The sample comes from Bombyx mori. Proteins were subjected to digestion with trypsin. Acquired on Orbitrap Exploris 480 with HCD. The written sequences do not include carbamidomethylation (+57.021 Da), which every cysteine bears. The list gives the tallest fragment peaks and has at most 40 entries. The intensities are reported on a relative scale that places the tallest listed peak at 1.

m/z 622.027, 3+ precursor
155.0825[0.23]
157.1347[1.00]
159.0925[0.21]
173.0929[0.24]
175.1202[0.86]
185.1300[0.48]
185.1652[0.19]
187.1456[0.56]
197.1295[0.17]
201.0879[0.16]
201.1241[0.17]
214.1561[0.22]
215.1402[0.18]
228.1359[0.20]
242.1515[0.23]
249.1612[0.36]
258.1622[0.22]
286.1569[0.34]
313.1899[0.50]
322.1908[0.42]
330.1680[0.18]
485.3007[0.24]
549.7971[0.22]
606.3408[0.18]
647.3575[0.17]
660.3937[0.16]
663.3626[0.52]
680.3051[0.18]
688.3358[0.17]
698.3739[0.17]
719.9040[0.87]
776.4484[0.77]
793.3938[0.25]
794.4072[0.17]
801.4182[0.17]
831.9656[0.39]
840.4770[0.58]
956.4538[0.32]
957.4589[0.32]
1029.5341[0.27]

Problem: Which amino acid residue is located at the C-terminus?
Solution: It is arginine (R).

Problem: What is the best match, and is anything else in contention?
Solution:
- ALQILNLAHYEIPGRR | very high

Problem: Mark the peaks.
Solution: y1 +R = 175.1202 | y4 +PGR = 485.3007 | y9²⁺ = 549.7971 | y10²⁺ +L = 606.3408 | y11²⁺ +N = 663.3626 | y12²⁺ +L = 719.9040 | y13²⁺ +I = 776.4484 | y14²⁺ +Q = 840.4770 | b2 +AL = 185.1300 | b3 +Q = 313.1899 | y14-NH3²⁺ = 831.9656 | a2 = 157.1347 | internal PG = 155.0825 | internal LQ-CO = 214.1561 | internal LN = 228.1359 | internal LQ = 242.1515 | internal LAH = 322.1908

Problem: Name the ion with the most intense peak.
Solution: m/z 157.1347 is due to a2, that is, the first 2 residues (AL), charge 1+, minus CO.

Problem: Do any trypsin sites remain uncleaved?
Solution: The missed-cleavage count is 1, with no cut after R15.

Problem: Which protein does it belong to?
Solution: CRAL-TRIO domain-containing protein (A0A8R2AJK6), residues 79 to 94.